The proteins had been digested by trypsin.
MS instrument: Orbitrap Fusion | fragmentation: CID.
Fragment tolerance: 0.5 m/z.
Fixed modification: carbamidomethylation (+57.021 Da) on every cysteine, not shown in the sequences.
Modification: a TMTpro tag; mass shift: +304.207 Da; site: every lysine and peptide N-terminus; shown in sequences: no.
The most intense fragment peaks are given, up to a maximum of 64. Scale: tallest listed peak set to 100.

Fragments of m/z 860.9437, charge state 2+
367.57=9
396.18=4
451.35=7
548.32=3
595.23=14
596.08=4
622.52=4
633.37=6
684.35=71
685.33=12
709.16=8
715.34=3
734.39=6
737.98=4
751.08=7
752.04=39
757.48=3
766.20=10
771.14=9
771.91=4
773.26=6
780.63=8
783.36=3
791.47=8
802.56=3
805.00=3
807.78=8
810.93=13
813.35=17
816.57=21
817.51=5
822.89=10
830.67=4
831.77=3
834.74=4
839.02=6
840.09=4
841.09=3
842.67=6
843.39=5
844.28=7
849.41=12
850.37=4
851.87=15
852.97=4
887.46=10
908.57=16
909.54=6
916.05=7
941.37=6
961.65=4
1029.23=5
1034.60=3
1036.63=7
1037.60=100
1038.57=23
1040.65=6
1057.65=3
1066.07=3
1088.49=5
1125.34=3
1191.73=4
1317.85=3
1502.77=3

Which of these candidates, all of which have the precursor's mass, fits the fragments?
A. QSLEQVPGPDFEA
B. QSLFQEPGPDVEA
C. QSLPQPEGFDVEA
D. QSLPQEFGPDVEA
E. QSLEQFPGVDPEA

QSLFQEPGPDVEA, labeled B. Matches (b and y ions) = 4 for A, 10 for B, 4 for C, 5 for D and 7 for E.

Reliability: 99%
Identified fragments: y7 at 684.35, y8 at 813.35, y9 at 941.37, y10 at 1088.49, b3 at 633.37, b4 at 780.63, b5 at 908.57, b6 at 1037.60, b8 at 1191.73, b11 at 1502.77, precursor-H2O++ at 851.87, y7 isotope at 685.33, b5 isotope at 909.54, b6 isotope at 1038.57